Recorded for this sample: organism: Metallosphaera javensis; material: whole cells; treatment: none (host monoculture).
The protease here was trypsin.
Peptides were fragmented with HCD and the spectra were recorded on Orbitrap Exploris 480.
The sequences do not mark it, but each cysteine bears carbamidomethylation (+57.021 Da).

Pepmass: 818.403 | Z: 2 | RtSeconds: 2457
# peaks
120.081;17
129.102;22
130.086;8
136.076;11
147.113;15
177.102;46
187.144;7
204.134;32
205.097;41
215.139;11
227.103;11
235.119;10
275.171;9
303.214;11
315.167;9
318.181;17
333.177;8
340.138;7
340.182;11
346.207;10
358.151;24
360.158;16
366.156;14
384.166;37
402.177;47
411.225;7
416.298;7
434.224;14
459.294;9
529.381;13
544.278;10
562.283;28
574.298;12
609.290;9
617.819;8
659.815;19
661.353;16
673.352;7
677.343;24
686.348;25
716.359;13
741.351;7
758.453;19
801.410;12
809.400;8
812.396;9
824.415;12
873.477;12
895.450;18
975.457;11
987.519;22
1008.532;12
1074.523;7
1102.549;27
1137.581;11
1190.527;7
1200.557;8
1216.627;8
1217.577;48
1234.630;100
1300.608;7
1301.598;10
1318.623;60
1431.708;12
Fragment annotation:
mz,ion
147.113,y1 +K
303.214,y2 +R
416.298,y3 +I
529.381,y4 +I
758.453,y6 +ND
873.477,y7 +D
987.519,y8 +N
1102.549,y9 +D
1217.577,y10 +D
609.290,y10^2
1318.623,y11 +T
659.815,y11^2
1431.708,y12 +L
716.359,y12^2
205.097,b2 +GF
318.181,b3 +L
129.102,y1-18
130.086,y1-17
1200.557,y10-17
1300.608,y11-18
1301.598,y11-17
177.102,a2
809.400,parent-18^2
187.144,internal LT-28
215.139,internal LT
120.081,imm F
Suggested sequence: GFLTDDNDNDIIRK
Probability: 0.99
Other possibilities: none
Modifications: none; Formula: C69H110N20O26; Calculated mass: 1634.7900 Da